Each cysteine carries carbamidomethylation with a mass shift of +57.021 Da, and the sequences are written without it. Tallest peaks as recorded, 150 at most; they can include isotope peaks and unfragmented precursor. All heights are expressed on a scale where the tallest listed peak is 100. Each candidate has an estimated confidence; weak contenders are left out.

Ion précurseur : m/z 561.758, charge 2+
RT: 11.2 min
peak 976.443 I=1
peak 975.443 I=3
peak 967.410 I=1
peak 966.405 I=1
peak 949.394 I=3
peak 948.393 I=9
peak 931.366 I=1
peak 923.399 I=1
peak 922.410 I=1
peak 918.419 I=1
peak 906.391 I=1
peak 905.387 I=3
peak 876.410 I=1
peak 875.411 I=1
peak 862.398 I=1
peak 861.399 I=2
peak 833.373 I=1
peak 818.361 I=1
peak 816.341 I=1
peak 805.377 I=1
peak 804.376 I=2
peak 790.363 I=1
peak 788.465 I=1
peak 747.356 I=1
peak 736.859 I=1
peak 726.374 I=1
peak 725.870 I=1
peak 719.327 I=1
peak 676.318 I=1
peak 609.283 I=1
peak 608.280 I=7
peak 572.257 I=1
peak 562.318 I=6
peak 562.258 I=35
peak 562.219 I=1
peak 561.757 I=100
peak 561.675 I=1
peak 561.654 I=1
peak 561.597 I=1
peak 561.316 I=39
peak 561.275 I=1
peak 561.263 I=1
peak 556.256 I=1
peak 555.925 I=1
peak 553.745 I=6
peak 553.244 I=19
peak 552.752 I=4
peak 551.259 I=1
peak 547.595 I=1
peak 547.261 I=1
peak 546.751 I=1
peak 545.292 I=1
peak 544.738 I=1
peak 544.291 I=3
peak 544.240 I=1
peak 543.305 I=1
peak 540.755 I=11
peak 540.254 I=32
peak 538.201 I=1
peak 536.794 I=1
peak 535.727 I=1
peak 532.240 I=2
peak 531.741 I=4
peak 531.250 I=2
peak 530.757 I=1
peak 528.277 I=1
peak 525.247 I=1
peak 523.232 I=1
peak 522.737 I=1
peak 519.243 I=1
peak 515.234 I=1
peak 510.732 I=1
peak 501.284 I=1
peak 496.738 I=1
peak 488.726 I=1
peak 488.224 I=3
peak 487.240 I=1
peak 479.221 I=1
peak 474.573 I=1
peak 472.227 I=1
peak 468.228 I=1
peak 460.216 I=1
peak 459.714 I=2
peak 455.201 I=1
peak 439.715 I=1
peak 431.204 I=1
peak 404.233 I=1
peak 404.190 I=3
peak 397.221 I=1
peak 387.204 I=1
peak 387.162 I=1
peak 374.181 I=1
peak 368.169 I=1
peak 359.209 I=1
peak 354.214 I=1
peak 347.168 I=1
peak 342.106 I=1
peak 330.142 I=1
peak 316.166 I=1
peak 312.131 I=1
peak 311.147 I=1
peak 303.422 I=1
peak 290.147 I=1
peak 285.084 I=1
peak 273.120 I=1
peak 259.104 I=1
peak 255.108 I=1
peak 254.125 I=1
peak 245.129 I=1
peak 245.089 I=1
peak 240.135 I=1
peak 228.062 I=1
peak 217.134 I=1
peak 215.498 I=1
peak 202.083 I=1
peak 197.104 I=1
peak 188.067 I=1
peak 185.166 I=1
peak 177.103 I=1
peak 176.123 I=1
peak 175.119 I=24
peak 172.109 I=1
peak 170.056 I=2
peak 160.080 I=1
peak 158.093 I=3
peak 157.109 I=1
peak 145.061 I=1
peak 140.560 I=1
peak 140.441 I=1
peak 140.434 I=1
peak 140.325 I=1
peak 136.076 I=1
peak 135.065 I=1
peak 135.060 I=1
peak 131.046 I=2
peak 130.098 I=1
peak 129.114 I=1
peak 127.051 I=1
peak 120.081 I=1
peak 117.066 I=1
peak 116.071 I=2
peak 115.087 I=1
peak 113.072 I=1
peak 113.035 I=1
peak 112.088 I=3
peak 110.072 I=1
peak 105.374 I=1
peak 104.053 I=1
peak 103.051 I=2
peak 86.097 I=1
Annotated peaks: 175.119 is y(1) | 290.147 is y(2) | 347.168 is y(3) | 404.190 is y(4) | 551.259 is y(5) | 608.280 is y(6) | 439.715 is y(9)++ | 468.228 is y(10)++ | 496.738 is y(11)++ | 131.046 is b(1) | 188.067 is b(2) | 245.089 is b(3) | 515.234 is b(6) | 572.257 is b(7) | 719.327 is b(8) | 833.373 is b(10) | 948.393 is b(11) | 157.109 is y(1)-H2O | 158.093 is y(1)-NH3 | 273.120 is y(2)-NH3 | 330.142 is y(3)-NH3 | 387.162 is y(4)-NH3 | 747.356 is y(7)-NH3 | 374.181 is y(7)-NH3++ | 804.376 is y(8)-NH3 | 861.399 is y(9)-NH3 | 431.204 is y(9)-NH3++ | 918.419 is y(10)-NH3 | 459.714 is y(10)-NH3++ | 975.443 is y(11)-NH3 | 488.224 is y(11)-NH3++ | 170.056 is b(2)-H2O | 816.341 is b(10)-NH3 | 931.366 is b(11)-NH3 | 103.051 is a(1) | 487.240 is a(6) | 805.377 is a(10) | 552.752 is parent-H2O++ | 553.244 is parent-NH3++ | 561.757 is parent++ | 112.088 is immonium R-NH3 | 120.081 is immonium F | 129.114 is immonium R | 176.123 is y(1) isotope | 460.216 is y(10)-NH3++ isotope | 488.726 is y(11)-NH3++ isotope | 553.745 is parent-NH3++ isotope | 562.258 is parent++ isotope | 609.283 is y(6) isotope | 862.398 is y(9)-NH3 isotope | 949.394 is b(11) isotope | 976.443 is y(11)-NH3 isotope
Putative peptide: (carb)-SGGGGRGFGGDR
Assignment confidence: 90%
Modifications: carbamylation on the N-terminus | Formula: C43H67N19O17 | Theoretical neutral mass: 1121.4962 Da | Cleavages seen: 9 of 11 | From protein: Putative RNA-binding protein RbpB (rbpB, A0A0S4KUV4) | Taxon: Candidatus Nitrospira | Precursor neutral mass: 1121.501 Da

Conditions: Origin (species): Candidatus Nitrospira inopinata. Protease for the digest: trypsin. The fragmentation method was HCD, and the measurements were made on Q Exactive HF.